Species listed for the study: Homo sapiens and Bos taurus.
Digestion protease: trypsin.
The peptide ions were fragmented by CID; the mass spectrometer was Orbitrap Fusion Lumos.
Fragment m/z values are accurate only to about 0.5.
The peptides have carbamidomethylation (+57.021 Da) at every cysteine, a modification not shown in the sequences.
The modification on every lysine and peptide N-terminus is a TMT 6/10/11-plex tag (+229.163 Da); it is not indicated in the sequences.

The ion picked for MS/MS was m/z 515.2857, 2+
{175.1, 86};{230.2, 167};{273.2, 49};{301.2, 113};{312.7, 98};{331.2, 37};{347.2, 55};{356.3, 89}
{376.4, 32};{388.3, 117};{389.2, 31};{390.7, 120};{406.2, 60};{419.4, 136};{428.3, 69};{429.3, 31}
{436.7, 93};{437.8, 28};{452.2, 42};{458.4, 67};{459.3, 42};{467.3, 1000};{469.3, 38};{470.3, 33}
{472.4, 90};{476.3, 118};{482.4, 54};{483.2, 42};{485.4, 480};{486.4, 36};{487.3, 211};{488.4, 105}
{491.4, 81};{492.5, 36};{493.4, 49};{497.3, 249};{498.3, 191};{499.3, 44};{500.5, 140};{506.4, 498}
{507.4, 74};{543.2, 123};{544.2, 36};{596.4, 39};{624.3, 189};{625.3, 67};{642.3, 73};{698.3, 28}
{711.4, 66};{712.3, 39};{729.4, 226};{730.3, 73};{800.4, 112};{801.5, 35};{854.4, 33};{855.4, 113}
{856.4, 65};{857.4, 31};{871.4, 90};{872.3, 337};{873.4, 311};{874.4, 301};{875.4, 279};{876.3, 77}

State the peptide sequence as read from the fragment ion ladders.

Charge 2+ and m/z 515.2857 put the neutral mass of the precursor at 1028.557 Da.

With water plus a proton (19.018) as the starting point, the y ladder from the C-terminus reads:
y1 175.1: +156.1 = R
y(n) 406.2: +231.1 = possibly A + C(+57.02)
y(n) 543.2: +137.0 = H
y(n) 642.3: +99.1 = V
y(n) 729.4: +87.1 = S
From the final y ion to the full peptide (MH+): 300.2 = A with the terminal +229.16

b series, read from the N-terminus, starting from a proton (1.007):
b1 301.2: +300.2 = A with the terminal +229.16
b2 388.3: +87.1 = S
b3 487.3: +99.0 = V
b4 624.3: +137.0 = H
b(n) 855.4: +231.1 = possibly A + C(+57.02)
From the last b ion to the whole peptide (MH+, less water): 156.2 = R

Sequence with mass gaps: ASVH<gap 231.1>R.

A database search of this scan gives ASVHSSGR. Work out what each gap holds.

SSG accounts for the 231.1 gap (calc. 231.086).
Calculated mass 1028.557 Da; observed 1028.557 Da.

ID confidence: 0.95
Marked peaks: p-18^2 506.4; y7 729.4; b3 487.3; b4 624.3; y5 543.2; b2 388.3; b7 855.4; b1 301.2; b4^2 or y6-18^2 312.7; b5^2 or y7-18^2 356.3; y1 175.1; y7 M+1 730.3; y6 642.3; b7 M+1 856.4; y4 406.2; a1 273.2; a4 596.4; b3-18 469.3; y5 M+1 544.2